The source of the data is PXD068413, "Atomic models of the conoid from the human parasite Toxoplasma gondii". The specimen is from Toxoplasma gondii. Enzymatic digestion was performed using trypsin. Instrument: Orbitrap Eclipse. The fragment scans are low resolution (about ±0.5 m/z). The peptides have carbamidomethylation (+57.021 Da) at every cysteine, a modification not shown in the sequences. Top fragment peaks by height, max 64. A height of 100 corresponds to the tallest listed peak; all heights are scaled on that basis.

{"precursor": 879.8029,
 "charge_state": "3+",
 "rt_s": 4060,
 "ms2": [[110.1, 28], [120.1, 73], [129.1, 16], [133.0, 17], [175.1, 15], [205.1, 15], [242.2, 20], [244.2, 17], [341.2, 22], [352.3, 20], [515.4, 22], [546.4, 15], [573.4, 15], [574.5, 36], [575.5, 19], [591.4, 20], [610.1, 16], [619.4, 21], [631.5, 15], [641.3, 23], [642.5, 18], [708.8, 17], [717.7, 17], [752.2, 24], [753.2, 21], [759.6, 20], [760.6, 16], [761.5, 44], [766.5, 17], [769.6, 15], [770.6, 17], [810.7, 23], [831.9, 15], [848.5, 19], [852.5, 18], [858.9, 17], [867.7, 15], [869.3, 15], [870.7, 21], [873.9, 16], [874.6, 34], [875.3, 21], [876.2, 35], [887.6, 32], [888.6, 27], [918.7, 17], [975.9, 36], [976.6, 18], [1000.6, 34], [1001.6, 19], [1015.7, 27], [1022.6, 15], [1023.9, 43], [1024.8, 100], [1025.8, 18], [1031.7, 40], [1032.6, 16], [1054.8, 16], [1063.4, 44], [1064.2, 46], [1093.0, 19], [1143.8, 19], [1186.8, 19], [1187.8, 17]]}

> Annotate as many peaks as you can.
  110.1 imm. H
  129.1 y(1)-H2O
  242.2 b(2)
  341.2 b(3)
  515.4 y(5)
  573.4 b(5)-H2O
  591.4 b(5)
  759.6 y(7)
  873.9 parent-H2O^3
  876.2 b(16)^2
  887.6 y(8)
  975.9 y(18)^2
  1000.6 y(9)
  1023.9 y(19)^2
  1093.0 y(20)^2
  1186.8 y(11)
  1187.8 y(11) M+1

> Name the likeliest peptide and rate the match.
1. QLVLHPPPHESSESVLQEDLGVVK, 0.99

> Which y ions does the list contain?
y5, y7, y8, y9, y11, y18, y19 and y20.

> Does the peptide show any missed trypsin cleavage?
It has none.

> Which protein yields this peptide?
Transmembrane protein (TGME49_311230, A0A125YPQ0), residues 4010 to 4033.